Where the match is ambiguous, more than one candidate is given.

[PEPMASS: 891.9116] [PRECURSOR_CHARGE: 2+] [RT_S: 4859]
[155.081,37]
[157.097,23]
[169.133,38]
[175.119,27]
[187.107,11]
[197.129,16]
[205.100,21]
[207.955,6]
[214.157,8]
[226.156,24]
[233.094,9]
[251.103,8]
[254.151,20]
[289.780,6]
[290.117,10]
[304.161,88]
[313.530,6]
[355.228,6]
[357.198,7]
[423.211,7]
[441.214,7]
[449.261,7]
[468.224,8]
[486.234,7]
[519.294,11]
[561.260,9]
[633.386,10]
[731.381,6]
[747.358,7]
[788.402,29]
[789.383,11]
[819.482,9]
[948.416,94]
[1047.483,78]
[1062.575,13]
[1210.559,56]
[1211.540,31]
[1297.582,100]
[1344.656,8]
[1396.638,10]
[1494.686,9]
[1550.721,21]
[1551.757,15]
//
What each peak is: internal-GP 155.081; internal-PV-CO 169.133; y1 175.119; internal-VS 187.107; internal-PV 197.129; a2 205.100; b2 233.094; internal-SY 251.103; internal-GPV 254.151; b3 290.117; y2 304.161; b5-H2O 468.224; b5 486.234; y5 561.260; y7 731.381; y14^2 747.358; y8 788.402; y9 948.416; y10 1047.483; y11 1210.559; y12 1297.582; y13 1396.638; y15 1550.721
Potential peptides:
#1 TMGPVSYVC[Carbamidomethyl]GGIAADER, 99%
Modified residues: carbamidomethylation on C9
Chemical formula: C74H119N21O26S2
Cleavages seen: 12 of 16
Residues whose order the peaks leave open: T1-M2, G11-I12, A13-D15

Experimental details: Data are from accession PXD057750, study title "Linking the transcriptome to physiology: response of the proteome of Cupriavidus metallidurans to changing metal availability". Species: Cupriavidus metallidurans CH34. Recorded for this sample: medium: Tris-buffered mineral salt medium with sodium gluconate. The digesting enzyme was trypsin. The measurements used Orbitrap Exploris 480 as the mass spectrometer and HCD for fragmentation.